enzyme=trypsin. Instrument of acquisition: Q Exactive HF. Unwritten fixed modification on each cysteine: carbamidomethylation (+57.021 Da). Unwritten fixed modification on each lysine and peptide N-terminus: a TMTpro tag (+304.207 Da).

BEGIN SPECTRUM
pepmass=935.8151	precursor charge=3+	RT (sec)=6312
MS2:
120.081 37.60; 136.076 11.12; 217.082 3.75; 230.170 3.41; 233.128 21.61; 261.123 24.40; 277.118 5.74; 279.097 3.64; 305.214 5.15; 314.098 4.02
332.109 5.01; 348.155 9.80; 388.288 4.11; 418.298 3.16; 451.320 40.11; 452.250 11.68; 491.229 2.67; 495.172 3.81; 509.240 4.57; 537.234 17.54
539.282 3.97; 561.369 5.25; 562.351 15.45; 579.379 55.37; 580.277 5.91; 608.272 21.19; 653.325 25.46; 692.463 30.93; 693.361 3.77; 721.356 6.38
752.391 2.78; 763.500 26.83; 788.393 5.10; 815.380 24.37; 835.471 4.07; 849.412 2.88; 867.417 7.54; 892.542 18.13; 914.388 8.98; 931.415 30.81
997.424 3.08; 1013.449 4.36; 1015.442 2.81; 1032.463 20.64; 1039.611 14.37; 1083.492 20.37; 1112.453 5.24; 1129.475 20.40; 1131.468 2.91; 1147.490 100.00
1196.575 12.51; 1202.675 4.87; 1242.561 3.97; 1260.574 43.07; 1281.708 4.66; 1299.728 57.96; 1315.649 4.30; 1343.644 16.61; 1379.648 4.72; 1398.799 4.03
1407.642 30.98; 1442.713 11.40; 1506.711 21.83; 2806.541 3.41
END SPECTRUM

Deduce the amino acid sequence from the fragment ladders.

The 3+ precursor ion, m/z 935.8151, has neutral mass 2804.423 Da.

y-ion ladder, read starting at the C-terminus, from H2O plus a proton (19.018):
y1 451.320: +432.302 = K(+304.21)
y2 579.379: +128.059 = Q
y3 692.463: +113.084 = L/I
y4 763.500: +71.037 = A
y5 892.542: +129.042 = E
y6 1039.611: +147.069 = F
y7 1202.675: +163.064 = Y
y8 1299.728: +97.053 = P
y9 1398.799: +99.071 = V
Step from the final y ion to the whole peptide (MH+): 1406.63 = an unassigned stretch

b ladder, read from the N-terminal end, beginning with a proton (1.007):
b1 452.250: +451.243 = M(+15.99) with the terminal +304.21
b2 539.282: +87.032 = S
b3 653.325: +114.043 = N
b5 931.415: +278.090 = a gap that could be D + Y, or F + M, or M + M(+15.99)
b6 1032.463: +101.048 = T
b7 1147.490: +115.027 = D
b8 1260.574: +113.084 = L/I
b9 1407.642: +147.068 = F
b10 1506.711: +99.069 = V

These steps get as far as M(ox)SN{278.090}TDLFVPYFEALQK, leaving the gaps open. Read L as L or I.

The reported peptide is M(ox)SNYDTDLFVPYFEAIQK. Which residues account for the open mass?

278.090 = YD (calculated 278.090)
Peptide mass: 2804.423 Da (calculated).

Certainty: 99%
Annotated peaks:
- b7+, 1147.490
- y8+, 1299.728
- y2+, 579.379
- b8+, 1260.574
- y1+, 451.320
- immonium F, 120.081
- b9+, 1407.642
- y3+, 692.463
- b5+, 931.415
- y4+, 763.500
- b3+, 653.325
- int. PY, 261.123
- b10+, 1506.711
- int. PY-CO, 233.128
- int. PYFEA, 608.272
- b6+, 1032.463
- b7-H2O+, 1129.475
- b7-CH4SO+, 1083.492
- y5+, 892.542
- int. PYFE, 537.234
- b9-CH4SO+, 1343.644
- y2-NH3+, 562.351
- y6+, 1039.611
- b8-CH4SO+, 1196.575
- b1+, 452.250
- b10-CH4SO+, 1442.713
- immonium Y, 136.076
- int. FEA, 348.155
- b5-NH3+, 914.388
- b5-CH4SO+, 867.417
- int. PYFEAI, 721.356
- int. FE, 277.118
- y2-H2O+, 561.369
- intact tag, 305.214
- int. DTD, 332.109
- y7+, 1202.675
- a9+, 1379.648
- y8-H2O+, 1281.708
- y9+, 1398.799
- int. DTD-H2O, 314.098
- b2+, 539.282
- b8-H2O+, 1242.561
- int. YDTD, 495.172
- int. DT, 217.082
- int. YD, 279.097
- b6-NH3+, 1015.442
- b4-CH4SO+, 752.391